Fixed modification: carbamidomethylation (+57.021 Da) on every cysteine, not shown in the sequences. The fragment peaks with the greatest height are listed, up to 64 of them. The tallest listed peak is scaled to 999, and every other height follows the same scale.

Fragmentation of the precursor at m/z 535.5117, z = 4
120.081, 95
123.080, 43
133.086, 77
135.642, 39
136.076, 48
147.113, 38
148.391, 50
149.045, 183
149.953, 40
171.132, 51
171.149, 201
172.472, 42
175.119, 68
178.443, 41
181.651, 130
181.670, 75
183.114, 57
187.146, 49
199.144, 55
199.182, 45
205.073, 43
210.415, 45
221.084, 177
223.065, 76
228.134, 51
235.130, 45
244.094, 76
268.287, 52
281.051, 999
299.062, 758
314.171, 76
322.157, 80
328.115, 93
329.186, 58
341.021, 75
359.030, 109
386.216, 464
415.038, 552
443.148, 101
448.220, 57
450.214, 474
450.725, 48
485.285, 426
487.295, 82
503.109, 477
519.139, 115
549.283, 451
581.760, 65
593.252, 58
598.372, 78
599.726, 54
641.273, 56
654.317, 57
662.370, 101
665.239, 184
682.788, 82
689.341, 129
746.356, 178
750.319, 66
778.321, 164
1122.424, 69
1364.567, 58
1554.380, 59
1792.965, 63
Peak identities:
mz,ion
175.119,y1
322.157,y2
450.214,y4
549.283,y5
662.370,y6
199.144,b2
314.171,b3
665.239,b6
778.321,b7
1364.567,b12
386.216,y4-CH4SO
485.285,y5-CH4SO
598.372,y6-CH4SO
171.149,a2
228.134,internal-VGA
Peptide candidates:
1) VVDPDDIETLQDLIVGAM[+15.9949]R and an aluminium ion in place of three protons (+23.958 Da), position not fixed by the fragments 90%
Protein: Nucleoid-associated protein Rv3716c (Rv3716c, P9WNR9) | Location: 61-79 | Protein's organism: Mycobacterium tuberculosis | Precursor neutral mass: 2138.018 Da

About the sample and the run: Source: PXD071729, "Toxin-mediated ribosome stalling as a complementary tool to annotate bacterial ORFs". The sample was obtained from Mycobacterium tuberculosis H37Rv. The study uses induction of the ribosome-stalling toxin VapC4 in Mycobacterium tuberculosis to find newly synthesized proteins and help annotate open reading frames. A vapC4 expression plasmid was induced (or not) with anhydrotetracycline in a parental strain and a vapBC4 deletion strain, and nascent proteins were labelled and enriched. Cleavage enzyme: trypsin. Instrument | Orbitrap Eclipse.